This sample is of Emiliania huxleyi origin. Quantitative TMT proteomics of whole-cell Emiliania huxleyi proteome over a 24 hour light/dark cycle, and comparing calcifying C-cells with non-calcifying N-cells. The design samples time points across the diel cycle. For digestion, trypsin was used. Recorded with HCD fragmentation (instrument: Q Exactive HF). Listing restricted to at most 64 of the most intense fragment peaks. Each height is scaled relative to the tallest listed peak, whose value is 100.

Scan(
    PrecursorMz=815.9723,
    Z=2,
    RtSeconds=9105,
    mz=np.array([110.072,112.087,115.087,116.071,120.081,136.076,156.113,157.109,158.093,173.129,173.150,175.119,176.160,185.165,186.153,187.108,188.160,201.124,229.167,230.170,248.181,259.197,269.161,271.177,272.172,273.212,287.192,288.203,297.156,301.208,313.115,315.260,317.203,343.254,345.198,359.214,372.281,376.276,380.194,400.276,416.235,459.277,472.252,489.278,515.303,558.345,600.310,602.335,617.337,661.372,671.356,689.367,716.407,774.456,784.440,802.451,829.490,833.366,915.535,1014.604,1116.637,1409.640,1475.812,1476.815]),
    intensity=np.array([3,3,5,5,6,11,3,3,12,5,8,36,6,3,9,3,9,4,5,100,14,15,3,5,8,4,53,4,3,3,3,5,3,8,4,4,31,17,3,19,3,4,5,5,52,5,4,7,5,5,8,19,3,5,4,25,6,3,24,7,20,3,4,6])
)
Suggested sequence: [TMT6plex]-GIDSSILVQGGSLR (99%)
Modifications: a TMT 6/10/11-plex tag on the N-terminus | Calculated mass: 1629.9253 Da | Matched intensity: 72% | Cleavages seen: 11 of 13 | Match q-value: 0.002 | Cleavage: one end was not made by the enzyme | Order taken from the database: G10-S12
Annotated peaks:
m/z 175.119: y1
m/z 288.203: y2
m/z 489.278: y5
m/z 617.337: y6
m/z 716.407: y7
m/z 829.490: y8
m/z 1116.637: y11
m/z 287.192: b1
m/z 400.276: b2
m/z 515.303: b3
m/z 602.335: b4
m/z 689.367: b5
m/z 802.451: b6
m/z 915.535: b7
m/z 1014.604: b8
m/z 157.109: y1-H2O
m/z 158.093: y1-NH3
m/z 271.177: y2-NH3
m/z 472.252: y5-NH3
m/z 600.310: y6-NH3
m/z 671.356: b5-H2O
m/z 784.440: b6-H2O
m/z 259.197: a1
m/z 372.281: a2
m/z 661.372: a5
m/z 774.456: a6
m/z 173.129: internal-SI-CO
m/z 201.124: internal-SI
m/z 112.087: imm(R-NH3)
m/z 230.170: tag ion